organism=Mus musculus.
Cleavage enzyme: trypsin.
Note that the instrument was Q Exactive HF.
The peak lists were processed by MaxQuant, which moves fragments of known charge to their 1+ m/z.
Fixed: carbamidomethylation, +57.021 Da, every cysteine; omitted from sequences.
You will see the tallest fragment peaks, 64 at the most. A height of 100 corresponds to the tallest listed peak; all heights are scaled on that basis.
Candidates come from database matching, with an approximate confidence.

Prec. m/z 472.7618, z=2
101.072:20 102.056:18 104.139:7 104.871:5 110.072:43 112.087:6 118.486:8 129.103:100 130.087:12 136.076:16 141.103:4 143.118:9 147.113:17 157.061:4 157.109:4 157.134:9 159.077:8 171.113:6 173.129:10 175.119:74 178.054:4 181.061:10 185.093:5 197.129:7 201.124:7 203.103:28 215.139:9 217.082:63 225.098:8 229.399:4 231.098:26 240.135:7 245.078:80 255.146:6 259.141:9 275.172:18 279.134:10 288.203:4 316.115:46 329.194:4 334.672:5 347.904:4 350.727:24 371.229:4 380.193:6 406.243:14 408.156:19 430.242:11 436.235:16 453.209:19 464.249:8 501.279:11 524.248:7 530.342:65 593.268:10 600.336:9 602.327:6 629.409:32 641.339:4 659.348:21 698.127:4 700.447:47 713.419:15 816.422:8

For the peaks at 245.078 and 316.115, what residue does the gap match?
The gap amounts to 71.037; the matching residue is alanine (A) at residue mass 71.037.

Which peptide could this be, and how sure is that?
1. DEAVNKIR | strong, 95%

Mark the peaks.
175.12 (y1), 288.20 (y2), 530.34 (y4), 629.41 (y5), 700.45 (y6), 350.73 (y6++), 245.08 (b2), 316.12 (b3), 157.11 (y1-H2O), 406.24 (y7-H2O++), 217.08 (a2), 464.25 (p-NH3++), 143.12 (int(AV-CO)), 171.11 (int(AV)), 102.06 (immonium E), 112.09 (immonium R-NH3)

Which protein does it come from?
Polyribonucleotide nucleotidyltransferase 1, mitochondrial (Pnpt1, Q8K1R3), residues 310 to 317.

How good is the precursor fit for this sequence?
The error is +0.4 ppm, given a calculated m/z of 472.7616.

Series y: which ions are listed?
y1, y2, y4, y5 and y6.